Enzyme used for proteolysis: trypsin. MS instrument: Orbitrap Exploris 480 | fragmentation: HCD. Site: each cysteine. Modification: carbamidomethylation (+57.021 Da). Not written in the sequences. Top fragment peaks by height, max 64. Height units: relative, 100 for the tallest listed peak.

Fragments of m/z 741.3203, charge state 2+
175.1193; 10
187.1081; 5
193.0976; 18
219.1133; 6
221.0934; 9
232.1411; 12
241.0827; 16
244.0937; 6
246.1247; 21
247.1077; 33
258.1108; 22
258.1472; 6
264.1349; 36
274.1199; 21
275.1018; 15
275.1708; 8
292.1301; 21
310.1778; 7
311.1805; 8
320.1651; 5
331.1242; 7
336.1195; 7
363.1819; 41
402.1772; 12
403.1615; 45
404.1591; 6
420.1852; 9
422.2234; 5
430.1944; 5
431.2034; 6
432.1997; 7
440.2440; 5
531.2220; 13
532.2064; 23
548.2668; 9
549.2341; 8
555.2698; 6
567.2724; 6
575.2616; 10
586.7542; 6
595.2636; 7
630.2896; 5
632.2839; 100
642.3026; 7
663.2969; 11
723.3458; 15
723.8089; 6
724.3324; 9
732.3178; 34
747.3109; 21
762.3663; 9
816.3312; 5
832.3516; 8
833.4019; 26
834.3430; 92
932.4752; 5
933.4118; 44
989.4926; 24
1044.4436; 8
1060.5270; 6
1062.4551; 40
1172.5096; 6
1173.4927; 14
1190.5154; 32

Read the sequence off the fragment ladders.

Taking the precursor at m/z 741.3203 with its charge of 2+, we get a neutral mass of 1480.626 Da.

We read the y series from the C-terminus, starting from water plus a proton (19.018):
y1 175.1193: +156.1015 = R
y2 232.1411: +57.0218 = G
y3 363.1819: +131.0408 = M
y5 575.2616: +212.0797 = a gap (could be D + P, in either order)
y6 632.2839: +57.0223 = G
y7 747.3109: +115.0270 = maybe D
y8 834.3430: +87.0321 = S
y9 933.4118: +99.0688 = V
y10 1062.4551: +129.0433 = E
y11 1190.5154: +128.0603 = Q
Intact peptide (MH+) less the final y ion: 291.12 = a gap (could be Q + Y, in either order)

Start at 1.007 (a proton) and follow the b series from the N-terminus:
b2 292.1301: +291.1228 = a gap (could be Q + Y, in either order)
b3 420.1852: +128.0551 = Q
b4 549.2341: +129.0489 = E

So far the sequence reads [291.1228]QEVS[115.0270]G[212.0797]MGR, with masses in place of the unread parts.

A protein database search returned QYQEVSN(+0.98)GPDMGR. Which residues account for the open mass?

The gap of 291.1228 is QY, calculated 291.122.
The gap of 115.0270 is N(+0.98), calculated 115.027.
The gap of 212.0797 is PD, calculated 212.080.
The whole peptide comes to 1480.625 Da, against 1480.626 measured.

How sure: 99%
Explained peaks: y1 at 175.1193; y2 at 232.1411; y3 at 363.1819; y5 at 575.2616; y6 at 632.2839; y7 at 747.3109; y8 at 834.3430; y9 at 933.4118; y10 at 1062.4551; y11 at 1190.5154; b2 at 292.1301; b3 at 420.1852; b4 at 549.2341; y8-18 at 816.3312; y10-18 at 1044.4436; y11-18 at 1172.5096; y11-17 at 1173.4927; y11-18(2+) at 586.7542; b2-18 at 274.1199; b2-17 at 275.1018; b3-18 at 402.1772; b3-17 at 403.1615; b4-18 at 531.2220; b4-17 at 532.2064; b5-18 at 630.2896; b7-18 at 832.3516; a2 at 264.1349; precursor-18(2+) at 732.3178; VS internal at 187.1081; QE internal at 258.1108